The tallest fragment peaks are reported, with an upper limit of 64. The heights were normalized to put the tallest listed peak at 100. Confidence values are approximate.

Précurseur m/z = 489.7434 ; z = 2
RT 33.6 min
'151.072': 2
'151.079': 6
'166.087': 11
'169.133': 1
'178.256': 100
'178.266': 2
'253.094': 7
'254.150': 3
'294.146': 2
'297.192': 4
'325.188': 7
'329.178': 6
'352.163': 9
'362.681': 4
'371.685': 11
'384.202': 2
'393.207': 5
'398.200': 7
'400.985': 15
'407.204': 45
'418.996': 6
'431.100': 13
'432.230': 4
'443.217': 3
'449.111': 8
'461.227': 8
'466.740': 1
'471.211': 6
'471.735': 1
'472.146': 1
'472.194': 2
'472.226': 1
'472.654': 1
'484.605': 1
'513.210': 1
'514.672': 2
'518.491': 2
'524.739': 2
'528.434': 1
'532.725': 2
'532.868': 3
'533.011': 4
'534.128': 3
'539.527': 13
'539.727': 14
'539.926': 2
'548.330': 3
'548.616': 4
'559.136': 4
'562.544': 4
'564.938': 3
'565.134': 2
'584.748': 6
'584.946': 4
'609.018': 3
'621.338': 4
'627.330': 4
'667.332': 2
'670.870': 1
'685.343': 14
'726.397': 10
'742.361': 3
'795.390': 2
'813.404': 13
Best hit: DHVHPVGAF - very strong, 99%
Formula: C45H63N13O12; Calculated monoisotopic mass: 977.4719 Da; Measured neutral mass: 977.472 Da; Order not fixed by the main ion series: H4-V6
Peak assignments:
- 166.087: y1
- 253.094: b2
- 254.150: internal PVG
- 294.146: y3
- 325.188: internal PVGA
- 352.163: b3
- 362.681: b7-H2O 2+
- 371.685: b7 2+
- 398.200: b8-H2O 2+
- 407.204: b8 2+
- 432.230: y8 2+
- 471.211: b4-H2O
- 627.330: y6
- 667.332: b6-H2O
- 685.343: b6
- 726.397: y7
- 742.361: b7
- 795.390: b8-H2O
- 813.404: b8

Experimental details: The sample was obtained from Homo sapiens. Sample conditions: material: brain tumor tissue; clinical group: medulloblastoma; extract: HLA class I immunoprecipitation (W6/32). Measurement was carried out with no protease digestion. Instrument: Orbitrap Fusion Lumos, CID.